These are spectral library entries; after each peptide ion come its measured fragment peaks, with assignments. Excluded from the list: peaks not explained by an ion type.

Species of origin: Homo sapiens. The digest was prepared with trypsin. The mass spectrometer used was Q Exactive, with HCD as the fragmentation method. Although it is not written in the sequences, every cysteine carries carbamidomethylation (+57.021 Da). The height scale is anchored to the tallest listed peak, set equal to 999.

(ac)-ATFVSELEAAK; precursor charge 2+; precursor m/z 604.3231
{84.046, 99} = immonium E-H2O
{84.082, 76} = immonium K-NH3
{86.097, 999} = immonium L/I
{102.056, 96} = immonium E
{120.082, 942} = immonium F
{129.104, 189} = y1-H2O
{130.088, 77} = y1-NH3
{147.114, 93} = y1
{187.111, 64} = a2
{201.125, 91} = y2-NH3
{215.106, 165} = b2
{218.152, 78} = y2
{289.191, 111} = y3
{344.167, 261} = b3-H2O
{362.173, 183} = b3
{418.228, 69} = y4
{660.345, 110} = y6
{747.398, 560} = y7
{846.473, 299} = y8
How sure: 99%